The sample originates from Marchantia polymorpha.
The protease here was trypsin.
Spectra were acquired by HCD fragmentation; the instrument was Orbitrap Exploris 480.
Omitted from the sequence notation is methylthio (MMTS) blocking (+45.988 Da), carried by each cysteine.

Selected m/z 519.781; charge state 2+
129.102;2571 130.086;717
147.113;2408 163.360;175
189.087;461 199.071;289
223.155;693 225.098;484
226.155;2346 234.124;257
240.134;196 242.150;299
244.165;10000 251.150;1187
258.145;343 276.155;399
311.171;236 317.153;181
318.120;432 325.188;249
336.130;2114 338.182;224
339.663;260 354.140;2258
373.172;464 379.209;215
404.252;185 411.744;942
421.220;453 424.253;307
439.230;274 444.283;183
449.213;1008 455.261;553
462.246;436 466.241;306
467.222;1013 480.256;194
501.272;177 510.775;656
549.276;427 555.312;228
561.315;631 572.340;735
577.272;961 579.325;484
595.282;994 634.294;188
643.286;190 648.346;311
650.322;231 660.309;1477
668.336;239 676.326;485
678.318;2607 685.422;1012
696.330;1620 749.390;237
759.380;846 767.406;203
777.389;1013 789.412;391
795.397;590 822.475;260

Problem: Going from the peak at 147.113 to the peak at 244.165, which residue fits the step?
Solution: Peak-to-peak difference 97.052; matches proline (P), residue mass 97.053.

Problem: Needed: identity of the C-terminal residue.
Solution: Lysine (K)

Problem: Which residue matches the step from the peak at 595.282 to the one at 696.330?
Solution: Difference 101.048, in line with threonine (T) (residue mass 101.048).

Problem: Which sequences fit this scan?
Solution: ESHIQTVPK
Estimated probability: 99%

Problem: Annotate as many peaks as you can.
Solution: 147.113 y1 | 244.165 y2 | 444.283 y4 | 572.340 y5 | 685.422 y6 | 822.475 y7 | 411.744 y7++ | 455.261 y8++ | 354.140 b3 | 467.222 b4 | 595.282 b5 | 696.330 b6 | 795.397 b7 | 129.102 y1-H2O | 130.086 y1-NH3 | 226.155 y2-H2O | 555.312 y5-NH3 | 199.071 b2-H2O | 336.130 b3-H2O | 449.213 b4-H2O | 577.272 b5-H2O | 678.318 b6-H2O | 339.663 b6-H2O++ | 777.389 b7-H2O | 189.087 a2 | 439.230 a4 | 668.336 a6 | 767.406 a7 | 510.775 precursor-H2O++ | 223.155 internal HI-CO | 225.098 internal SH | 242.150 internal IQ | 251.150 internal HI | 338.182 internal SHI | 379.209 internal HIQ | 466.241 internal SHIQ | 480.256 internal HIQT

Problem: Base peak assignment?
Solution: m/z 244.165 is due to y2, that is, the last 2 residues (PK), charge 1+.

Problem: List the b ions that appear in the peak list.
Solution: b3, b4, b5, b6 and b7.

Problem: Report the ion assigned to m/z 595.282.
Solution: The peak at m/z 595.282 is b5: the first 5 residues (ESHIQ), charge 1+.

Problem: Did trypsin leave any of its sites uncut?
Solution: The peptide contains none.